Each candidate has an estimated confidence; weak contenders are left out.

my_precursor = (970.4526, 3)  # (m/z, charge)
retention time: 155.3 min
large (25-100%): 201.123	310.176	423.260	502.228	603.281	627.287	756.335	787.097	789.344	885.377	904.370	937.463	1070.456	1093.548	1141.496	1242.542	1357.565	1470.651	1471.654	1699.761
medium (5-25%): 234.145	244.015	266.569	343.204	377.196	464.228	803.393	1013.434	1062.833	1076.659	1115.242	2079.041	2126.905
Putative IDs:
- (pyro)-QVVIDGETC(cam)LLDILDTAGQEEYSAMR: very high
PTMs: cyclisation to pyroglutamate on the N-terminus and carbamidomethylation on C9
Monoisotopic mass: 2908.3470 Da
Share of listed intensity explained: 56%
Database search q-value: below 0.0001
Neutral mass: 2908.336 Da
Stretches of unproven order: Q1-V3, D5-I13, A24-R26
Peaks accounted for: b3 at 310.176, y3 at 377.196, b4 at 423.260, y4 at 464.228, y5 at 627.287, y6 at 756.335, y7 at 885.377, y8 at 1013.434, y9 at 1070.456, y10 at 1141.496, y11 at 1242.542, y12 at 1357.565, y13 at 1470.651, y13 13C at 1471.654

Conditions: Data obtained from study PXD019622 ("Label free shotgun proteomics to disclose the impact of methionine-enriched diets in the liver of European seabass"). organism=Dicentrarchus labrax. Experimental condition: material: liver; time: 85 days of feeding. Enzyme: trypsin. Mass spectrometer used: Q Exactive.